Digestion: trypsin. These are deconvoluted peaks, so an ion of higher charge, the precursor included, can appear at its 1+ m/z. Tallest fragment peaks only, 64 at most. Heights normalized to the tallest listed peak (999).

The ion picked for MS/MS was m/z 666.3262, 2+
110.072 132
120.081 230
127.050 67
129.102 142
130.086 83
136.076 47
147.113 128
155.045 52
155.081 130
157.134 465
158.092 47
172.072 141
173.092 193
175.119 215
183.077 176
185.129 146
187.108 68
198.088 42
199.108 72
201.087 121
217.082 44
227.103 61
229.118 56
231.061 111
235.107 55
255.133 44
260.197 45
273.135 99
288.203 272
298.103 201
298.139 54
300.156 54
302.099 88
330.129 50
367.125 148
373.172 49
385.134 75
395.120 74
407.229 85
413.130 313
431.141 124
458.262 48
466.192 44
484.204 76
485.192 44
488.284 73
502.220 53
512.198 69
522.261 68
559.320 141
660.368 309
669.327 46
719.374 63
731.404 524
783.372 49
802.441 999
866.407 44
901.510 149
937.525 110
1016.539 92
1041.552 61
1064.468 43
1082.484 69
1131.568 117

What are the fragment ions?
y1-NH3 (158.092) | a2 (173.092) | y1 (175.119) | b2-H2O (183.077) | b2 (201.087) | internal-DD (231.061) | y2 (288.203) | b3-H2O (298.103) | internal-ADD (302.099) | internal-DDV (330.129) | internal-TAAE (373.172) | b4-H2O (413.130) | b4 (431.141) | y4 (488.284) | b5-H2O (512.198) | y5 (559.320) | y6 (660.368) | y7 (731.404) | y8 (802.441) | y9 (901.510) | y10 (1016.539) | y11 (1131.568)

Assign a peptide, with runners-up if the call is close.
EADDVAATAAELR
Confidence: 0.99
Other possibilities: none

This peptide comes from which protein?
SFRICE_002064 (SFRICE_002064, A0A2H1WGD4, Spodoptera frugiperda), residues 720 to 732; number of other genes with the same peptide: 1.

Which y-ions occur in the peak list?
y1, y2, y4, y5, y6, y7, y8, y9, y10 and y11.

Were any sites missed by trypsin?
Missed cleavages: none.